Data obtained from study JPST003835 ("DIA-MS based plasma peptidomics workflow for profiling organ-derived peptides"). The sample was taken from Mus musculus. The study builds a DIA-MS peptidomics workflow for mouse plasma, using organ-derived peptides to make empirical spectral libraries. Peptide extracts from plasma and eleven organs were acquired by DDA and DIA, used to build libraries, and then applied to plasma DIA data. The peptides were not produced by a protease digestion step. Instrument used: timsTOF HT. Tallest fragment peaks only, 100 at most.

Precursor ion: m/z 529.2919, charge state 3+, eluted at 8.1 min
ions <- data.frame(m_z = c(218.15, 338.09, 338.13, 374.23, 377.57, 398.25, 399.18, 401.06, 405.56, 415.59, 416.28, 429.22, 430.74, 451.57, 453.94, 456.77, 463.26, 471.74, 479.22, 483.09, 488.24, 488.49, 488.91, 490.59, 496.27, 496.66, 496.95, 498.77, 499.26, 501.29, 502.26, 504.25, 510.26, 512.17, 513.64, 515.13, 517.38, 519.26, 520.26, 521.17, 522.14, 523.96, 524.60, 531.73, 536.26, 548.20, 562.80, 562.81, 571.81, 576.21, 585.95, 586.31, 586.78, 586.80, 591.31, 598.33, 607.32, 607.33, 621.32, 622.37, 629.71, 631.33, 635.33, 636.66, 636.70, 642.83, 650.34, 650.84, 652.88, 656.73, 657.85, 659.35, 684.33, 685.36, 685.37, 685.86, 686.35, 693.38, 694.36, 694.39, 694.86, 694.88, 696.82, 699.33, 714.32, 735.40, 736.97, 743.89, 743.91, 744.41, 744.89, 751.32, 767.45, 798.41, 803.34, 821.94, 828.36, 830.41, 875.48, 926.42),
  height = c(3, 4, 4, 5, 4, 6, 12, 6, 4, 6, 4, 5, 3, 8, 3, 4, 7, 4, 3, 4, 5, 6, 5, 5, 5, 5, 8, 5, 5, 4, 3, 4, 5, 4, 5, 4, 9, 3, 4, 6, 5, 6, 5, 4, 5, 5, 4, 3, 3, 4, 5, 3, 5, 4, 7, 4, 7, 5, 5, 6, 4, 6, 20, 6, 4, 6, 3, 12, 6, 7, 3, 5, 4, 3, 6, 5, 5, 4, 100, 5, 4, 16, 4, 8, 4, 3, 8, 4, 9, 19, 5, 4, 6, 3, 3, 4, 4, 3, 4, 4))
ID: VVSSPDKDRGEVVKA (confidence 0.99)
Modified residues: none; Theoretical neutral mass: 1584.8471 Da; Precursor error: +4.2 ppm; Explained intensity: 26%; Bond coverage: 7 of 14; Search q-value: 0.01; Protein's organism: Mus musculus; Observed mass: 1584.854 Da; Stretches of unproven order: P5-D6, K7-V12, K14-A15
Annotated peaks: 218.15: y2, 501.29: y9++, 607.33: y11++, 650.84: y12++, 694.36: y13++, 743.89: y14++, 496.27: y14+++, 635.33: b12++, 598.33: y11-H2O++, 685.36: y13-H2O++, 685.86: y13-NH3++